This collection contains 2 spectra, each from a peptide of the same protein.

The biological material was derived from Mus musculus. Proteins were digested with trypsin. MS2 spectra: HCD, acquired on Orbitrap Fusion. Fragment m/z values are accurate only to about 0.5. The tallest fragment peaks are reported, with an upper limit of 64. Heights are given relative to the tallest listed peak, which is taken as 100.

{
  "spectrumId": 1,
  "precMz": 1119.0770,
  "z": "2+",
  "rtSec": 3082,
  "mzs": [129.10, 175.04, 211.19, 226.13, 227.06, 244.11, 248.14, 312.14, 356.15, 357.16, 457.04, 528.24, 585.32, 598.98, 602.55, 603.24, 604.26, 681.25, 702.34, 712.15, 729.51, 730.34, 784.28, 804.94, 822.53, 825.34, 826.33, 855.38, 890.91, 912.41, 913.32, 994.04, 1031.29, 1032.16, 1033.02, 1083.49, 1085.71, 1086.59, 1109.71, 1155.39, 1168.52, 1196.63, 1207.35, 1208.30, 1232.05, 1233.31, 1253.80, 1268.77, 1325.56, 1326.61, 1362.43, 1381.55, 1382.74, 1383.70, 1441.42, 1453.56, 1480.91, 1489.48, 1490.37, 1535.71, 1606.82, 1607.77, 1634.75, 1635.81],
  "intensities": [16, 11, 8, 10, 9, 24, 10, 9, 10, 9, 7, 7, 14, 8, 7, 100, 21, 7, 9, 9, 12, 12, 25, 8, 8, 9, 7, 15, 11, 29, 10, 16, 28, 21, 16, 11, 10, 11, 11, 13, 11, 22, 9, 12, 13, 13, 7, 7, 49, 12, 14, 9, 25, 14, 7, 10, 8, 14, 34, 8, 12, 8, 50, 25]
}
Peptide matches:
* LAARQEDAPMIEPLVPEETK (very high, 99%)
Assignments:
* 129.10 = y1-H2O
* 248.14 = y2
* 598.98 = b11++
* 603.24 = y5
* 604.26 = y5 13C
* 702.34 = y6
* 784.28 = b7
* 855.38 = b8
* 912.41 = y8
* 913.32 = y8 13C
* 1083.49 = b10
* 1168.52 = a11
* 1196.63 = b11
* 1268.77 = y11-NH3
* 1325.56 = b12
* 1326.61 = b12 13C
* 1382.74 = y12
* 1383.70 = y12 13C
* 1453.56 = y13
* 1535.71 = b14
* 1606.82 = a15
* 1634.75 = b15
* 1635.81 = b15 13C

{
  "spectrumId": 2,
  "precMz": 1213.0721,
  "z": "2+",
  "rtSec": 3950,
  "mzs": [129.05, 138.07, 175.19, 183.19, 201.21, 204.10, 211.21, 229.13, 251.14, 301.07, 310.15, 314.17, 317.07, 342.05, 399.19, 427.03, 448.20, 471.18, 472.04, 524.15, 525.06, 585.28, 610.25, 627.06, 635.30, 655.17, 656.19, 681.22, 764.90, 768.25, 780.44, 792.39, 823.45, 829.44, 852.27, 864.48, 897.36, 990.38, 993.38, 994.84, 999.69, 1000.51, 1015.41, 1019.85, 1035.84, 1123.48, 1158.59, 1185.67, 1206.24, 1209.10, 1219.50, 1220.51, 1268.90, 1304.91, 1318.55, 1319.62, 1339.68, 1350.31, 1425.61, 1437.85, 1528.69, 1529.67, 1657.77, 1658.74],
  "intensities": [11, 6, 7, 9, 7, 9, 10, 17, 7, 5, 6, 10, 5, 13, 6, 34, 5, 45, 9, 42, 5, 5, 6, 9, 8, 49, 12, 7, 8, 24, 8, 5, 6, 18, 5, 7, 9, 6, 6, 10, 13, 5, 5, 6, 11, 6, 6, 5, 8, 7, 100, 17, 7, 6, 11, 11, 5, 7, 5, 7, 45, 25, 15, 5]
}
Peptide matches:
* [Gln->pyro-Glu]-QEDAPMIEPLVPEETKQSSGEK (very high, 99%)
Assignments:
* 129.05 = y1-H2O
* 399.19 = a4
* 427.03 = b4
* 524.15 = b5
* 525.06 = b5 13C
* 610.25 = y11++
* 627.06 = a6
* 635.30 = y6
* 655.17 = b6
* 656.19 = b6 13C
* 764.90 = y14++
* 768.25 = b7
* 829.44 = y15++
* 864.48 = y8
* 897.36 = b8
* 993.38 = y9
* 1035.84 = y19++
* 1219.50 = y11
* 1220.51 = y11 13C
* 1318.55 = y12
* 1319.62 = y12 13C
* 1528.69 = y14
* 1529.67 = y14 13C
* 1657.77 = y15
* 1658.74 = y15 13C

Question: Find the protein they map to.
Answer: Band 4.1-like protein 3 (Epb41l3, Q9WV92).

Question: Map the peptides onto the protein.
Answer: LAARQEDAPMIEPLVPEETK (605-624), QEDAPMIEPLVPEETKQSSGEK (609-630).

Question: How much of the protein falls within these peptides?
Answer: A total of 26 of 929 residues (3%).